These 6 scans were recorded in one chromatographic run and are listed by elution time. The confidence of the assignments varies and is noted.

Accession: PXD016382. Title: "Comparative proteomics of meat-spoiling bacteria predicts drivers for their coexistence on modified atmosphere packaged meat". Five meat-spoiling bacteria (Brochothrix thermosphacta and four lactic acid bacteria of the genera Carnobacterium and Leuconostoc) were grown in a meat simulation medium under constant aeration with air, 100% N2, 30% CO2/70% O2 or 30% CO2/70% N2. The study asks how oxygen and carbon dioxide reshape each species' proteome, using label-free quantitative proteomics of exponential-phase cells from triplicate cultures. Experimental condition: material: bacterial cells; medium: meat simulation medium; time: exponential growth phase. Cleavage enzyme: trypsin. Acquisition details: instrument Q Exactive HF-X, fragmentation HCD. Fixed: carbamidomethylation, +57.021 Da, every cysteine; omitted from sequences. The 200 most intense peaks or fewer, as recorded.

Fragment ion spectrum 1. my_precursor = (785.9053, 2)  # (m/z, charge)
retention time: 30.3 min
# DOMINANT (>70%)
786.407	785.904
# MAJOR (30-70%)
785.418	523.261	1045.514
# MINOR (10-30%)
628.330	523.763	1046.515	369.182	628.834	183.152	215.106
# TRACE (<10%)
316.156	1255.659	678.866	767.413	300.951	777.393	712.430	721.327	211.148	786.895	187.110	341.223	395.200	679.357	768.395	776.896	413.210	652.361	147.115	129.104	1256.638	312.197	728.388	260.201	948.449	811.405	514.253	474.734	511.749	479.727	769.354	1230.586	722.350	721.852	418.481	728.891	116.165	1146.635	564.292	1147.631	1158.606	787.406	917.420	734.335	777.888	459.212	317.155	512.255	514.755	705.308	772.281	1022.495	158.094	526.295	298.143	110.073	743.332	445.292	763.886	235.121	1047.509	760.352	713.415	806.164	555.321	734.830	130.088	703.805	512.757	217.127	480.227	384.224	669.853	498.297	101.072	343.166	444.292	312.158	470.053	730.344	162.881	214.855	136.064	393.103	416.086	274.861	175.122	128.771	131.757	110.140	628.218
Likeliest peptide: DVTPIPHN[-17.0265]GCRPPK (prob. 70%)
Explained peaks:
| m/z | ion |
|---|---|
| 110.073 | immonium H |
| 129.104 | y1-H2O |
| 130.088 | y1-NH3 |
| 147.115 | y1 |
| 183.152 | int. PI-CO |
| 187.110 | a2 |
| 211.148 | int. PI |
| 215.106 | b2 |
| 235.121 | int. PH |
| 298.143 | b3-H2O |
| 312.197 | int. TPI |
| 316.156 | b3 |
| 341.223 | y3 |
| 395.200 | b4-H2O |
| 413.210 | b4 |
| 474.734 | y8^2 |
| 498.297 | a5 |
| 523.261 | y9^2 |
| 523.763 | y9^2 isotope |
| 526.295 | b5 |
| 628.330 | y11^2 |
| 628.834 | y11^2 isotope |
| 669.853 | y12-H2O^2 |
| 728.388 | y13^2 |
| 728.891 | y13^2 isotope |
| 776.896 | precursor-H2O^2 |
| 777.393 | precursor-NH3^2 |
| 777.888 | precursor-NH3^2 isotope |
| 785.904 | precursor^2 |
| 786.407 | precursor^2 isotope |
| 811.405 | y7 |
| 948.449 | y8 |
| 1045.514 | y9 |
| 1046.515 | y9 isotope |
| 1047.509 | y9 2nd isotope |
| 1158.606 | y10 |
| 1230.586 | b11 |
| 1255.659 | y11 |

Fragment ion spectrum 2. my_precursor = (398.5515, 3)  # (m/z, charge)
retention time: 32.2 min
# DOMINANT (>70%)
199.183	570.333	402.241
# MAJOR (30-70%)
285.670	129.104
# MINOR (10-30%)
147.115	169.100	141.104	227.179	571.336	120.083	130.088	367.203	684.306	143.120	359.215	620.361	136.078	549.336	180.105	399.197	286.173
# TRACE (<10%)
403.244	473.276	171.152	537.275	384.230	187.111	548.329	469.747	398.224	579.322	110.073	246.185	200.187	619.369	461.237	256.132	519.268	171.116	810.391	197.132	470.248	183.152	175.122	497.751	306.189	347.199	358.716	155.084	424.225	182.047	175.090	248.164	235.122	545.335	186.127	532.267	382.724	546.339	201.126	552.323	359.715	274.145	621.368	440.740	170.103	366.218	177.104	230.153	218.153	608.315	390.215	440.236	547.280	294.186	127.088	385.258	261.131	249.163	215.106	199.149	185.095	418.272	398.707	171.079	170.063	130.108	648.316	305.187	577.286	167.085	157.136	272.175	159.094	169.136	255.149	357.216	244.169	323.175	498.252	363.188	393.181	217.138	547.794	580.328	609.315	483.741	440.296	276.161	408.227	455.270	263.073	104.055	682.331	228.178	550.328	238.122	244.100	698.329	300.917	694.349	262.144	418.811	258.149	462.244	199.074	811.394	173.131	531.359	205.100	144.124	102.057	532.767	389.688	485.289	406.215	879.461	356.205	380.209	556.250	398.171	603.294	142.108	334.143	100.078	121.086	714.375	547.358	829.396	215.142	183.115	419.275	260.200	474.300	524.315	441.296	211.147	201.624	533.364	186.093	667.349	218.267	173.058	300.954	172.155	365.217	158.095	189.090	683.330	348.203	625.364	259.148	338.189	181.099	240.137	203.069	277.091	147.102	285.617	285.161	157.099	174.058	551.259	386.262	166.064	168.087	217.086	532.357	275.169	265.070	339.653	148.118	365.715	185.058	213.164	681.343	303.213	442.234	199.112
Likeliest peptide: VVDDGKGFEVK isolated at M+1 (prob. 90%)
Calculated monoisotopic mass: 1191.6136 Da
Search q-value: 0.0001
Explained peaks:
| m/z | ion |
|---|---|
| 102.057 | immonium E |
| 120.083 | immonium F |
| 121.086 | immonium F isotope |
| 129.104 | y1-H2O |
| 130.088 | y1-NH3 |
| 130.108 | y1-H2O isotope |
| 147.115 | y1 |
| 148.118 | y1 isotope |
| 171.152 | a2 |
| 172.155 | a2 isotope |
| 199.149 | b2 |
| 246.185 | y2 |
| 357.216 | y3-H2O |
| 382.724 | y7^2 |
| 440.236 | y8^2 |
| 440.740 | y8^2 isotope |
| 497.751 | y9^2 |
| 498.252 | y9^2 isotope |
| 547.280 | y10^2 |
| 579.322 | y5 |
| 580.328 | y5 isotope |
| 879.461 | y8 |

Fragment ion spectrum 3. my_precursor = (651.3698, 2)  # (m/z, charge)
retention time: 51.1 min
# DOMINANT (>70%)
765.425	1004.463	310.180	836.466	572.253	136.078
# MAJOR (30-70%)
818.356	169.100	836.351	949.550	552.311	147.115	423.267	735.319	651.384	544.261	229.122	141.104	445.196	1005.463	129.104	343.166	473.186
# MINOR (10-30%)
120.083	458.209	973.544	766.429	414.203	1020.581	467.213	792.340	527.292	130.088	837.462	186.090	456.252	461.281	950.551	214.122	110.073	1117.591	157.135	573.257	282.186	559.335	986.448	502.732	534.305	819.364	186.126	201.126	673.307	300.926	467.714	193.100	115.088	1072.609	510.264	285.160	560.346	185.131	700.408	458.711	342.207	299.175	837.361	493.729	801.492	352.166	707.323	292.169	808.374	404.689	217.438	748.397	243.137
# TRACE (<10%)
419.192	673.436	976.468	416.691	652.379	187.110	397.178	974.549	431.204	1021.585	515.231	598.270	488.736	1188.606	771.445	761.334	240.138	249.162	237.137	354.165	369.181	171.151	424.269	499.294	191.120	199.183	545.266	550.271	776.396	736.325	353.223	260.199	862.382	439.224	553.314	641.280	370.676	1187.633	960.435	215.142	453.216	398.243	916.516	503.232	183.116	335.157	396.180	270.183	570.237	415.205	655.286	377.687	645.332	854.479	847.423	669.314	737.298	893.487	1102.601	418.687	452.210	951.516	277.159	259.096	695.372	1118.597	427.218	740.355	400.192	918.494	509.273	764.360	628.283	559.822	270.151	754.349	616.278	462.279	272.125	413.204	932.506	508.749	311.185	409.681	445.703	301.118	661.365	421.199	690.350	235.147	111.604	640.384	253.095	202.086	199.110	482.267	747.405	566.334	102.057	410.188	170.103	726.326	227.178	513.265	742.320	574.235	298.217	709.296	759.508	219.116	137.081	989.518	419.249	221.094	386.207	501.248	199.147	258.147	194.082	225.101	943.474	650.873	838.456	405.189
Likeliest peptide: LDVGDQLVSNLK isolated at M+1 (prob. 90%)
Calculated monoisotopic mass: 1299.7034 Da
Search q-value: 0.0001
Explained peaks:
| m/z | ion |
|---|---|
| 129.104 | y1-H2O |
| 130.088 | y1-NH3 |
| 147.115 | y1 |
| 201.126 | a2 |
| 229.122 | b2 |
| 260.199 | y2 |
| 310.180 | b3-H2O |
| 311.185 | b3-H2O isotope |
| 461.281 | y4 |
| 560.346 | y5 |
| 673.436 | y6 |
| 801.492 | y7 |
| 916.516 | y8 |
| 973.544 | y9 |
| 974.549 | y9 isotope |
| 1072.609 | y10 |
| 1187.633 | y11 |

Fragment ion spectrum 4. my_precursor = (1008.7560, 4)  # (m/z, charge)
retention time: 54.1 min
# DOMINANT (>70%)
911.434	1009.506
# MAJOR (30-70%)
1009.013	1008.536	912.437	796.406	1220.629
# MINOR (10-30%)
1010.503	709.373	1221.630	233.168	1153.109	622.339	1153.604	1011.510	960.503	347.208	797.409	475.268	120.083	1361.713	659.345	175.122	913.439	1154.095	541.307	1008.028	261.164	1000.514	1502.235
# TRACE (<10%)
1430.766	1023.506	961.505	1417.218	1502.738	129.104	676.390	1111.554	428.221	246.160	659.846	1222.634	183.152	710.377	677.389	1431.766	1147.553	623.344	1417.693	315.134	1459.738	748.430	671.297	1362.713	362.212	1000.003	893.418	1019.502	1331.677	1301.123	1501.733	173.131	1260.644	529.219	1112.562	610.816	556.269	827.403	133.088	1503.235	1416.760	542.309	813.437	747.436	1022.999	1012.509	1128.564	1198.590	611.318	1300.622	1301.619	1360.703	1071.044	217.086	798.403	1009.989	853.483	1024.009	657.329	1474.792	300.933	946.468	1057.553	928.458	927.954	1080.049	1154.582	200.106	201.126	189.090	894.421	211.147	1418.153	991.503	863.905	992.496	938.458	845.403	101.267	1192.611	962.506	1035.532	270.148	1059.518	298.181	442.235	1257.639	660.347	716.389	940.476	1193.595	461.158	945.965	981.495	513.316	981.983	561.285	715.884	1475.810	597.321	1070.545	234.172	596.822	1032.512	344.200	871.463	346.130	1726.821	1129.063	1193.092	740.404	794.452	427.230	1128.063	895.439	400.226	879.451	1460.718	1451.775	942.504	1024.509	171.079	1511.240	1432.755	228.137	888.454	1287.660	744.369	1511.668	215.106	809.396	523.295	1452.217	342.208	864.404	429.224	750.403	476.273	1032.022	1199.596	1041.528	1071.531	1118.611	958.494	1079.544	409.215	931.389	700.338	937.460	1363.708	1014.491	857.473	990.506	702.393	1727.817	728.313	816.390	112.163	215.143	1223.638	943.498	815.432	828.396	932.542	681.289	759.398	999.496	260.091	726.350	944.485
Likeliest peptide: FITLSNHFPYPISEEDATIKPATSGDSTVDSSFQTAR isolated at M+2 (prob. 99%)
Calculated monoisotopic mass: 4028.9280 Da
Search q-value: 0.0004
Explained peaks:
| m/z | ion |
|---|---|
| 120.083 | immonium F |
| 171.079 | int. TS-H2O |
| 173.131 | int. LS-CO |
| 175.122 | y1 |
| 183.152 | int. PI-CO |
| 189.090 | int. TS |
| 201.126 | int. LS |
| 211.147 | int. PI |
| 215.106 | int. VD |
| 215.143 | int. IT |
| 217.086 | int. SE |
| 233.168 | a2 |
| 234.172 | a2 isotope |
| 246.160 | y2 |
| 260.091 | int. SGD |
| 261.164 | b2 |
| 270.148 | int. PAT |
| 298.181 | int. PIS |
| 344.200 | b3-H2O |
| 346.130 | int. SEE |
| 347.208 | y3 |
| 362.212 | b3 |
| 461.158 | int. SEED |
| 475.268 | y4 |
| 476.273 | y4 isotope |
| 556.269 | int. PISEE |
| 610.816 | b10^2 |
| 611.318 | b10^2 isotope |
| 622.339 | y5 |
| 623.344 | y5 isotope |
| 659.345 | b11^2 |
| 659.846 | b11^2 isotope |
| 660.347 | b11^2 2nd isotope |
| 671.297 | int. PISEED |
| 709.373 | y6 |
| 710.377 | y6 isotope |
| 715.884 | b12^2 |
| 716.389 | b12^2 isotope |
| 750.403 | b13-H2O^2 |
| 759.398 | b13^2 |
| 796.406 | y7 |
| 797.409 | y7 isotope |
| 813.437 | b7 |
| 863.905 | y17^2 |
| 864.404 | y17^2 isotope |
| 879.451 | b15-H2O^2 |
| 888.454 | b15^2 |
| 893.418 | y8-H2O |
| 894.421 | y8-H2O isotope |
| 911.434 | y8 |
| 912.437 | y8 isotope |
| 913.439 | y8 2nd isotope |
| 927.954 | y18^2 |
| 928.458 | y18^2 isotope |
| 937.460 | y27^3 |
| 942.504 | b8-H2O |
| 945.965 | b16^2 |
| 946.468 | b16^2 isotope |
| 960.503 | b8 |
| 961.505 | b8 isotope |
| 962.506 | b8 2nd isotope |
| 1022.999 | b18-H2O^2 |
| 1023.506 | b18-H2O^2 isotope |
| 1024.009 | b18-H2O^2 2nd isotope |
| 1024.509 | b18-H2O^2 3rd isotope |
| 1057.553 | b9 |
| 1070.545 | y21^2 |
| 1071.044 | y21^2 isotope |
| 1079.544 | b19-H2O^2 |
| 1080.049 | b19-H2O^2 isotope |
| 1111.554 | y10 |
| 1112.562 | y10 isotope |
| 1128.063 | y22^2 |
| 1128.564 | y22^2 isotope |
| 1129.063 | y22^2 2nd isotope |
| 1192.611 | b21-NH3^2 |
| 1198.590 | y11 |
| 1199.596 | y11 isotope |
| 1220.629 | b10 |
| 1221.630 | b10 isotope |
| 1222.634 | b10 2nd isotope |
| 1223.638 | b10 3rd isotope |
| 1300.622 | y25^2 |
| 1301.123 | y25^2 isotope |
| 1301.619 | y25^2 2nd isotope |
| 1430.766 | b12 |
| 1431.766 | b12 isotope |
| 1501.733 | b28-H2O^2 |
| 1502.235 | b28-H2O^2 isotope |
| 1502.738 | b28-H2O^2 2nd isotope |
| 1503.235 | b28-H2O^2 3rd isotope |
| 1726.821 | y17 |
| 1727.817 | y17 isotope |

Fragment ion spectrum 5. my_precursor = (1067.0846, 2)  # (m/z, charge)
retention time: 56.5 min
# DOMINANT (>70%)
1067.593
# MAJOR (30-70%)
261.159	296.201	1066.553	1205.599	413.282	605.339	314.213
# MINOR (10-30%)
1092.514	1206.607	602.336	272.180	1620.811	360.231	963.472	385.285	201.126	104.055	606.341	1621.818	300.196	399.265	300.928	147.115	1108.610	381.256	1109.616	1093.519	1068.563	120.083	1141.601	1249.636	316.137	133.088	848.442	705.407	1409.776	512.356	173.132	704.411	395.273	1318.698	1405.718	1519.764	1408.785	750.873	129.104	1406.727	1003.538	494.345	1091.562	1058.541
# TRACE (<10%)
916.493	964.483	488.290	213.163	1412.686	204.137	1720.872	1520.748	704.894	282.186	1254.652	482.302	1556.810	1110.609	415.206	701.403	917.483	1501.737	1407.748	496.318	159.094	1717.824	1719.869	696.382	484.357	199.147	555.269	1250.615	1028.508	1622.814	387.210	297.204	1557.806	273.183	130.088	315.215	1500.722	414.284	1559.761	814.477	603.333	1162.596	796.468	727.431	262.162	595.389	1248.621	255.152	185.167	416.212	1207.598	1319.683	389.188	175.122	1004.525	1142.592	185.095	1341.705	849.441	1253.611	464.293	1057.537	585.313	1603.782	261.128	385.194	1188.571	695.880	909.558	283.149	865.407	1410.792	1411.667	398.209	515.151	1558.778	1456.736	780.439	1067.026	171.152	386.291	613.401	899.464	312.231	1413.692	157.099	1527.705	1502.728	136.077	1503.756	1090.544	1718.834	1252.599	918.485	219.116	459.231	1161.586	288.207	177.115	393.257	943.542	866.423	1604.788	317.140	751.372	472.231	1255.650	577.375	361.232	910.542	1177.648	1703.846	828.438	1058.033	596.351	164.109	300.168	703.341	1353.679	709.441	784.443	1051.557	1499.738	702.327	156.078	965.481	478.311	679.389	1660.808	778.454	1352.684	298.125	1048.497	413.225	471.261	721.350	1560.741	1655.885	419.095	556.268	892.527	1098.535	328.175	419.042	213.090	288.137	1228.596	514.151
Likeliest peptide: LSIVVTNSILEDM[+15.9949]VNQVGGK isolated at M+1 (prob. 99%)
Calculated monoisotopic mass: 2131.1195 Da
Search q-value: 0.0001
Explained peaks:
| m/z | ion |
|---|---|
| 104.055 | immonium M |
| 129.104 | y1-H2O |
| 130.088 | y1-NH3 |
| 147.115 | y1 |
| 157.099 | int. VG |
| 171.152 | int. VV-CO |
| 173.132 | a2 |
| 185.167 | int. IV-CO |
| 199.147 | int. VV |
| 201.126 | b2 |
| 204.137 | y2 |
| 213.163 | int. IV |
| 261.159 | y3 |
| 262.162 | y3 isotope |
| 282.186 | int. SIV-H2O |
| 296.201 | b3-H2O |
| 297.204 | b3-H2O isotope |
| 300.196 | int. SIV |
| 312.231 | int. IVV |
| 314.213 | b3 |
| 315.215 | b3 isotope |
| 360.231 | y4 |
| 361.232 | y4 isotope |
| 385.285 | a4 |
| 386.291 | a4 isotope |
| 395.273 | b4-H2O |
| 399.265 | int. SIVV |
| 413.282 | b4 |
| 414.284 | b4 isotope |
| 471.261 | y5-NH3 |
| 484.357 | a5 |
| 488.290 | y5 |
| 494.345 | b5-H2O |
| 512.356 | b5 |
| 585.313 | y6-NH3 |
| 595.389 | b6-H2O |
| 602.336 | y6 |
| 613.401 | b6 |
| 701.403 | y7 |
| 709.441 | b7-H2O |
| 784.443 | y8-CH4SO |
| 796.468 | b8-H2O |
| 814.477 | b8 |
| 848.442 | y8 |
| 849.441 | y8 isotope |
| 909.558 | b9-H2O |
| 910.542 | b9-NH3 |
| 963.472 | y9 |
| 964.483 | y9 isotope |
| 965.481 | y9 2nd isotope |
| 1092.514 | y10 |
| 1093.519 | y10 isotope |
| 1141.601 | y11-CH4SO |
| 1188.571 | y11-NH3 |
| 1205.599 | y11 |
| 1206.607 | y11 isotope |
| 1318.698 | y12 |
| 1405.718 | y13 |
| 1406.727 | y13 isotope |
| 1519.764 | y14 |
| 1556.810 | y15-CH4SO |
| 1557.806 | y15-CH4SO isotope |
| 1603.782 | y15-NH3 |
| 1604.788 | y15-NH3 isotope |
| 1620.811 | y15 |
| 1621.818 | y15 isotope |
| 1622.814 | y15 2nd isotope |
| 1655.885 | y16-CH4SO |
| 1719.869 | y16 |
| 1720.872 | y16 isotope |

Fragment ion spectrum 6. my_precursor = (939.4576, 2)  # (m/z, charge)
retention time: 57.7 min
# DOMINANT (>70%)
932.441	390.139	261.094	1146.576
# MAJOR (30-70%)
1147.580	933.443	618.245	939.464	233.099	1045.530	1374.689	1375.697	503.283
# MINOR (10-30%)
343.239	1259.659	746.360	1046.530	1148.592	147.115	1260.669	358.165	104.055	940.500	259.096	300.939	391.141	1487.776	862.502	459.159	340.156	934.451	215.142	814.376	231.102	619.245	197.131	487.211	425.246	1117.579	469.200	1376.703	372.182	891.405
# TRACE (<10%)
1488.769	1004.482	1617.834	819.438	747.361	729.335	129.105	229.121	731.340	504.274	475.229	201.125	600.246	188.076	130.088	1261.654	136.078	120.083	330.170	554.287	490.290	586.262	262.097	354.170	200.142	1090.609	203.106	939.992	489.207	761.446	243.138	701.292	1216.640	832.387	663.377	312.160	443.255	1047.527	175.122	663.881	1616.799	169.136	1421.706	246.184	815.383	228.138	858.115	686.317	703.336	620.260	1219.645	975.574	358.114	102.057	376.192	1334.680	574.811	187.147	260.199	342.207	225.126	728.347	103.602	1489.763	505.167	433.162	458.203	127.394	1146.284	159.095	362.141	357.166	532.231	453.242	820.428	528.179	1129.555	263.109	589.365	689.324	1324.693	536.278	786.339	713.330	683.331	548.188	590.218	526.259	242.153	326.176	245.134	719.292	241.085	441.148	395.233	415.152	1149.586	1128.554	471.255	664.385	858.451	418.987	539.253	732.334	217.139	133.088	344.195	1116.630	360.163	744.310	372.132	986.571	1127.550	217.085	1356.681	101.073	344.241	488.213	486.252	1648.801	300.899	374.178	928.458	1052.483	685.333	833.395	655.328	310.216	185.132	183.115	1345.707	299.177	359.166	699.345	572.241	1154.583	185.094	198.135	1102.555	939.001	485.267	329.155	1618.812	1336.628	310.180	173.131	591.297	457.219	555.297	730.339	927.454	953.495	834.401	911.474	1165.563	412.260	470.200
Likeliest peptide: MEELDITIWQDCPVK isolated at M+1 (prob. 99%)
Calculated monoisotopic mass: 1875.8747 Da
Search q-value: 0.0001
Explained peaks:
| m/z | ion |
|---|---|
| 101.073 | immonium Q |
| 102.057 | immonium E |
| 104.055 | immonium M |
| 129.105 | y1-H2O |
| 130.088 | y1-NH3 |
| 147.115 | y1 |
| 159.095 | immonium W |
| 169.136 | int. PV-CO |
| 187.147 | int. IT-CO |
| 197.131 | int. PV |
| 198.135 | int. PV isotope |
| 201.125 | int. LD-CO |
| 215.142 | int. IT |
| 225.126 | int. EL-H2O |
| 229.121 | int. LD |
| 231.102 | int. EE-CO |
| 233.099 | a2 |
| 241.085 | int. EE-H2O |
| 243.138 | int. EL |
| 246.184 | y2 |
| 259.096 | int. EE |
| 261.094 | b2 |
| 262.097 | b2 isotope |
| 312.160 | int. DIT-H2O |
| 330.170 | int. DIT |
| 340.156 | int. ELD-H2O |
| 342.207 | int. LDI |
| 343.239 | y3 |
| 344.241 | y3 isotope |
| 354.170 | int. EEL-H2O |
| 357.166 | int. CPV |
| 358.165 | int. ELD |
| 359.166 | int. ELD isotope |
| 362.141 | a3 |
| 372.132 | b3-H2O |
| 372.182 | int. EEL |
| 390.139 | b3 |
| 391.141 | b3 isotope |
| 443.255 | int. LDIT |
| 487.211 | int. EELD |
| 488.213 | int. EELD isotope |
| 600.246 | b5-H2O |
| 618.245 | b5 |
| 619.245 | b5 isotope |
| 713.330 | b6-H2O |
| 728.347 | y6-H2O |
| 729.335 | y6-NH3 |
| 730.339 | y6-NH3 isotope |
| 731.340 | b6 |
| 746.360 | y6 |
| 747.361 | y6 isotope |
| 814.376 | b7-H2O |
| 815.383 | b7-H2O isotope |
| 832.387 | b7 |
| 833.395 | b7 isotope |
| 834.401 | b7 2nd isotope |
| 927.454 | b8-H2O |
| 928.458 | b8-H2O isotope |
| 932.441 | y7 |
| 933.443 | y7 isotope |
| 934.451 | y7 2nd isotope |
| 1045.530 | y8 |
| 1046.530 | y8 isotope |
| 1047.527 | y8 2nd isotope |
| 1128.554 | y9-H2O |
| 1129.555 | y9-NH3 |
| 1146.576 | y9 |
| 1147.580 | y9 isotope |
| 1148.592 | y9 2nd isotope |
| 1149.586 | y9 3rd isotope |
| 1259.659 | y10 |
| 1260.669 | y10 isotope |
| 1356.681 | y11-H2O |
| 1374.689 | y11 |
| 1375.697 | y11 isotope |
| 1376.703 | y11 2nd isotope |
| 1487.776 | y12 |
| 1488.769 | y12 isotope |
| 1489.763 | y12 2nd isotope |